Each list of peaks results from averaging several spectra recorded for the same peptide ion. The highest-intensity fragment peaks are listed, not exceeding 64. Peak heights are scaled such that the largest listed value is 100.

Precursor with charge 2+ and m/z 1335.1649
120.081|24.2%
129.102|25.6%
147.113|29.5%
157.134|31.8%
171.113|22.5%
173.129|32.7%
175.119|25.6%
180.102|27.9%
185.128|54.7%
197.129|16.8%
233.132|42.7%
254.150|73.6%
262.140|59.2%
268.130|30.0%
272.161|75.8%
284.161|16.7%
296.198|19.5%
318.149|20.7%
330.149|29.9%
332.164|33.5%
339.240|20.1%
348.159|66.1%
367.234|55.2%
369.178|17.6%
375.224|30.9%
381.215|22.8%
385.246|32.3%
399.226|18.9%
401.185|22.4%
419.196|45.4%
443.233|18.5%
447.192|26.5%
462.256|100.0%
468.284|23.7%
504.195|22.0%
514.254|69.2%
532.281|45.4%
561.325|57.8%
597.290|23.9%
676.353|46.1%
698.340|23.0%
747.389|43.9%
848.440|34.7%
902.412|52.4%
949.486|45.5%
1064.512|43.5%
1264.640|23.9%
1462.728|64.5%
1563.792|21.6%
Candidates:
* ALSLM(+15.99)LGEAGFTPTSIDTTADVSLDK	secure
Formula: C115H189N27O43S
Calculated mass: 2668.3153 Da
Matched intensity: 70%
Cleavages seen: 16 of 25
Organism: Escherichia coli
Fragment assignments:
120.081|24.2% [imm(F)]
129.102|25.6% [y1-H2O]
147.113|29.5% [y1]
157.134|31.8% [a2]
171.113|22.5% [internal LG]
173.129|32.7% [?]
175.119|25.6% [?]
180.102|27.9% [?]
185.128|54.7% [b2]
197.129|16.8% [?]
233.132|42.7% [?]
254.150|73.6% [b3-H2O]
262.140|59.2% [y2]
268.130|30.0% [?]
272.161|75.8% [b3]
284.161|16.7% [?]
296.198|19.5% [?]
318.149|20.7% [internal M(+15.99)LG]
330.149|29.9% [internal SLM(+15.99)-H2O]
332.164|33.5% [?]
339.240|20.1% [?]
348.159|66.1% [internal SLM(+15.99)]
367.234|55.2% [b4-H2O]
369.178|17.6% [?]
375.224|30.9% [y3]
381.215|22.8% [?]
385.246|32.3% [b4]
399.226|18.9% [internal PTSI]
401.185|22.4% [?]
419.196|45.4% [?]
443.233|18.5% [?]
447.192|26.5% [internal M(+15.99)LGE]
462.256|100.0% [y4]
468.284|23.7% [b5-CH4SO]
504.195|22.0% [?]
514.254|69.2% [internal PTSID]
532.281|45.4% [b5]
561.325|57.8% [y5]
597.290|23.9% [?]
676.353|46.1% [y6]
698.340|23.0% [?]
747.389|43.9% [y7]
848.440|34.7% [y8]
902.412|52.4% [?]
949.486|45.5% [y9]
1064.512|43.5% [y10]
1264.640|23.9% [y12]
1462.728|64.5% [y14]
1563.792|21.6% [?]

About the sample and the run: Biological source: Escherichia coli. Frag. method: HCD.